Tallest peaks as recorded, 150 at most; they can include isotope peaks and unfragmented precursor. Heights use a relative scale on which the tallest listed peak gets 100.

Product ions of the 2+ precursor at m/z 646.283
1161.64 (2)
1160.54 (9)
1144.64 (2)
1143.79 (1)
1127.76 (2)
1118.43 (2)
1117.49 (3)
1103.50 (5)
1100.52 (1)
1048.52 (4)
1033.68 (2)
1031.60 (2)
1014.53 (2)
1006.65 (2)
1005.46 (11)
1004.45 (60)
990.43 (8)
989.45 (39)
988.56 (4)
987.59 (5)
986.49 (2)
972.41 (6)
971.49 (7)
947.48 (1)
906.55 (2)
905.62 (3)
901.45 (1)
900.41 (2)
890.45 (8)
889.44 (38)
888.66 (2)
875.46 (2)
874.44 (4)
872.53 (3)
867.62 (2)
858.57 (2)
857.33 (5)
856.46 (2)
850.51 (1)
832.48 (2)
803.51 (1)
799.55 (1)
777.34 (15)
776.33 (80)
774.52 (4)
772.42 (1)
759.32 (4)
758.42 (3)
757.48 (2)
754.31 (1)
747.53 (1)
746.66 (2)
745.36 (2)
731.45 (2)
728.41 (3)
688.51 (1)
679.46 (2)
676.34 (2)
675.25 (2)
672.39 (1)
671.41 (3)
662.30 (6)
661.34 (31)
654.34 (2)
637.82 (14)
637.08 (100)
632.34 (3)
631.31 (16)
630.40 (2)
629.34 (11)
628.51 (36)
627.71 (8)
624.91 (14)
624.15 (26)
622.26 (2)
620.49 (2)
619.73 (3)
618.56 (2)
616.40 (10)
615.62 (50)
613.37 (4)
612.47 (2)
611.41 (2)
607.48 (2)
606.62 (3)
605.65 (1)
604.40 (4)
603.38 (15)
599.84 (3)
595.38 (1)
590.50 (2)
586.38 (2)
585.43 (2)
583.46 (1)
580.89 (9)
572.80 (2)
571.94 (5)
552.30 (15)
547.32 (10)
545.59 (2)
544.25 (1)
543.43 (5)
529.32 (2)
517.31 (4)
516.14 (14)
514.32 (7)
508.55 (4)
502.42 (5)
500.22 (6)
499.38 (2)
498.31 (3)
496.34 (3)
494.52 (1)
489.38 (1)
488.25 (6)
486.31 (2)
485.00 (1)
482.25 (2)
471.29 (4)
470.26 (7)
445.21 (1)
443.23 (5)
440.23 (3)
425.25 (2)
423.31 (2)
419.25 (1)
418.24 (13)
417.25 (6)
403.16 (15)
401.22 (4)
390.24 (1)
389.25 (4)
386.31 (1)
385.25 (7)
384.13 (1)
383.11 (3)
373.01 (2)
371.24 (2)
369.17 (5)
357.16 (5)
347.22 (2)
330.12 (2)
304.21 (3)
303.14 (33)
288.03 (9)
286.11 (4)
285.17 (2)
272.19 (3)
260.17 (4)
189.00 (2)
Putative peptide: MGVDLDNEDQR (0.99)
Modified residues: none
Chemical formula: C50H82N16O22S
Theoretical neutral mass: 1290.5510 Da
Matched intensity: 61%
Bonds covered: 10 of 10
Neutral mass: 1290.551 Da
Interpreted peaks: 303.14 [y2], 418.24 [y3], 547.32 [y4], 661.34 [y5], 776.33 [y6], 889.44 [y7], 1004.45 [y8], 1103.50 [y9], 552.30 [y9++], 1160.54 [y10], 580.89 [y10++], 189.00 [b2], 288.03 [b3], 403.16 [b4], 516.14 [b5], 631.31 [b6], 874.44 [b8], 989.45 [b9], 1117.49 [b10], 401.22 [y3-NH3], 529.32 [y4-H2O], 758.42 [y6-H2O], 759.32 [y6-NH3], 385.25 [b4-H2O], 498.31 [b5-H2O], 613.37 [b6-H2O], 728.41 [b7-NH3], 856.46 [b8-H2O], 857.33 [b8-NH3], 971.49 [b9-H2O], 260.17 [a3], 488.25 [a5], 603.38 [a6], 637.08 [precursor-H2O++], 386.31 [b4-H2O isotope], 419.25 [y3 isotope], 517.31 [b5 isotope], 632.34 [b6 isotope], 662.30 [y5 isotope], 777.34 [y6 isotope], 875.46 [b8 isotope], 890.45 [y7 isotope], 990.43 [b9 isotope], 1005.46 [y8 isotope], 1118.43 [b10 isotope], 1161.64 [y10 isotope]

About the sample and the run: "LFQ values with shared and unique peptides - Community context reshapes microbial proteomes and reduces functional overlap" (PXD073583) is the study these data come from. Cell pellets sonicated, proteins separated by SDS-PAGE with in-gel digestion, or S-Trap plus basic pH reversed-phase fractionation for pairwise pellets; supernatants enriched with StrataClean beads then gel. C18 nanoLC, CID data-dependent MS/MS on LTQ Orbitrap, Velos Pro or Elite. The digestion used trypsin. Method used for fragmentation: CID. Fragment m/z values are accurate only to about 0.5.